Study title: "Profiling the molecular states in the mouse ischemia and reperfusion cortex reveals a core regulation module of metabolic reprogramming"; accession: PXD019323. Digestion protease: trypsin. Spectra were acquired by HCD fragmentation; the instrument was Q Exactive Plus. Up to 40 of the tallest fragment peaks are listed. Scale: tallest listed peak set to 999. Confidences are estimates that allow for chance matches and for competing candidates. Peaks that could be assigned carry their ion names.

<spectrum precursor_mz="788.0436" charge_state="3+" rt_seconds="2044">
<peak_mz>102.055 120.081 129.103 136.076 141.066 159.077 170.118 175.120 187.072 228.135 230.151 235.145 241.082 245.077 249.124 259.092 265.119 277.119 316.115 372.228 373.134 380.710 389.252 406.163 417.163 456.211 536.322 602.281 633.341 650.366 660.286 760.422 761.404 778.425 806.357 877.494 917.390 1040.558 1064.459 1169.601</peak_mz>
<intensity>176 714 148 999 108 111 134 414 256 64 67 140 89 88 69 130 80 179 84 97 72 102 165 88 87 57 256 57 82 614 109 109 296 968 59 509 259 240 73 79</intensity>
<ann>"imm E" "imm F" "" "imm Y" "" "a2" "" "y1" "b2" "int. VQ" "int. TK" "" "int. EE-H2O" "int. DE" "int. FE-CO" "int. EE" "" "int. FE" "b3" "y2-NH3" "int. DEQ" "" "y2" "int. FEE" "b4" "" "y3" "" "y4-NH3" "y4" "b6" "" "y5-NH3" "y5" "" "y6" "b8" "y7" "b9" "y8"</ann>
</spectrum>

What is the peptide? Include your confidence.
#1 ADETKDEQFEEYVQNFK[+86.0368]R, 90%

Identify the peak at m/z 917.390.
m/z 917.390 is assigned as b8, that is, the first 8 residues (ADETKDEQ), charge 1+.